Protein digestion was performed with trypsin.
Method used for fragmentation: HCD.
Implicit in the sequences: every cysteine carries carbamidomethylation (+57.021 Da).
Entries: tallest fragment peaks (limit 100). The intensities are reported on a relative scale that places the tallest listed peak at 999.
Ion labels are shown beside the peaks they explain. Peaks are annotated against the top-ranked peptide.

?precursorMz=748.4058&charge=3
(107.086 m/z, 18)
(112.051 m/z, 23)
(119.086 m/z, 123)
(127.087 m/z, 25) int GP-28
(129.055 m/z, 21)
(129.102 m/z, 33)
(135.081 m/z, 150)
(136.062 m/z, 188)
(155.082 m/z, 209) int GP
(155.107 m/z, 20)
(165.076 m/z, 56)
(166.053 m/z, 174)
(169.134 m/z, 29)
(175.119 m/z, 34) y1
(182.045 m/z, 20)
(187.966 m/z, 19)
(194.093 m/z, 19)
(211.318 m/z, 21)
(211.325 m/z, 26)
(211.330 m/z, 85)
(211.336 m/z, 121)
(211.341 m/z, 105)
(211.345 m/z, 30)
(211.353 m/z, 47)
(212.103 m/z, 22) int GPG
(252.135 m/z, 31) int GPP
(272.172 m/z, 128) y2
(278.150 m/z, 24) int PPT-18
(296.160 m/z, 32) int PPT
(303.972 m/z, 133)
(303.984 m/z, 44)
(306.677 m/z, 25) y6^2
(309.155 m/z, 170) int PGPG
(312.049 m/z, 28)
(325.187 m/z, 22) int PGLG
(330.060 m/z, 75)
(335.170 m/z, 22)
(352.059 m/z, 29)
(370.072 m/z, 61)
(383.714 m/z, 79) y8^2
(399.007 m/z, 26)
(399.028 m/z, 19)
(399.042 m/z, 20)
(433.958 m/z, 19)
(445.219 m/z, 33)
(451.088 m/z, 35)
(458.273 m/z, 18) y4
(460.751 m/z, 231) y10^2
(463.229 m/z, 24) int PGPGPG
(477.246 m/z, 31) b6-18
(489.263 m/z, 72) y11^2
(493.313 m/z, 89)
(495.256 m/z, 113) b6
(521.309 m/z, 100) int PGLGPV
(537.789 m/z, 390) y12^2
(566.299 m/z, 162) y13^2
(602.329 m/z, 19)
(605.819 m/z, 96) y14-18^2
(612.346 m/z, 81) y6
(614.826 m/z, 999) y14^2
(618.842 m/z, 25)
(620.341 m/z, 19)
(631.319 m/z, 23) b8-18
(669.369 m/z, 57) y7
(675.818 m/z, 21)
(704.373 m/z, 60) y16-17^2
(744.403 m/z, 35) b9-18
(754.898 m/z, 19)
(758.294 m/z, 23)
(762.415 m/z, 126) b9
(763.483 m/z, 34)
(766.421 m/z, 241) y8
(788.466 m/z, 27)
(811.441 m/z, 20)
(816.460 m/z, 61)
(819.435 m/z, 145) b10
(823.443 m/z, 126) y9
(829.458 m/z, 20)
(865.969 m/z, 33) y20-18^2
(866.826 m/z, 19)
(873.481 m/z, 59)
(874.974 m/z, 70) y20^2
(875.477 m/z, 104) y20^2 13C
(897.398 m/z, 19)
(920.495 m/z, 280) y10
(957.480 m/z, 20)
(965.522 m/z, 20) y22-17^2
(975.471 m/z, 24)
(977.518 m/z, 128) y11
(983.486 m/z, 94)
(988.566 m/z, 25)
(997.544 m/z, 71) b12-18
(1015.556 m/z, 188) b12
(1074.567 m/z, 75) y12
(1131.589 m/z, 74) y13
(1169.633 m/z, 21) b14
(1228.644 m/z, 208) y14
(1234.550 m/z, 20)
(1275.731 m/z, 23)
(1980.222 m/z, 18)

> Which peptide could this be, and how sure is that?
1) AAGPPTPGLGPVPGPGPGPGPGSVPR [high]